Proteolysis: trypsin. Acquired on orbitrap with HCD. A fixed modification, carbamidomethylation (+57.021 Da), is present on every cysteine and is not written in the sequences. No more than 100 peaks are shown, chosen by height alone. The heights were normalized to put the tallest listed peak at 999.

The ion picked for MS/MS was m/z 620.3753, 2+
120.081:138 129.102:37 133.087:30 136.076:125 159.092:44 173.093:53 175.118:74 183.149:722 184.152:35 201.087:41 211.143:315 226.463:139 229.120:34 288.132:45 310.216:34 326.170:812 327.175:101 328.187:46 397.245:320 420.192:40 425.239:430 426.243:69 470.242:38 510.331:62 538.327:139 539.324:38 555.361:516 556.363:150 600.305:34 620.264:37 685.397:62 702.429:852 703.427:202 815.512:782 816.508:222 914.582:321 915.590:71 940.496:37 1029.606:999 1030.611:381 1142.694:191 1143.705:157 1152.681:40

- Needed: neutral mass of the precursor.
  Multiplying (m/z − 1.00728) by 2 gives a neutral mass of 1238.736 Da.

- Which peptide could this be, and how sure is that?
  PLDVIFPIVAR
Reliability: confident, 99%
Other possibilities: none

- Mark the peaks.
  175.12 = y1 +R | 555.36 = y5 | 702.43 = y6 +F | 815.51 = y7 +I | 914.58 = y8 +V | 1029.61 = y9 +D | 1142.69 = y10 +L | 211.14 = b2 +PL | 326.17 = b3 +D | 425.24 = b4 +V | 538.33 = b5 +I | 685.40 = b6 +F | 183.15 = a2 | 397.25 = a4 | 510.33 = a5 | 328.19 = internal-LDV | 120.08 = immonium F | 184.15 = a2 13C | 327.18 = b3 13C | 426.24 = b4 13C | 556.36 = y5 13C | 703.43 = y6 13C | 816.51 = y7 13C | 915.59 = y8 13C | 1030.61 = y9 13C | 1143.71 = y10 13C

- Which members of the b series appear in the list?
  b2, b3, b4, b5 and b6.

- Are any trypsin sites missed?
  Missed sites: 0.

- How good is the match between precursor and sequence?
  Expected m/z 620.3766; deviation -2.1 ppm.

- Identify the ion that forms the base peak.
  The ion at m/z 1029.606 is y9, corresponding to the last 9 residues (DVIFPIVAR), charge 1+.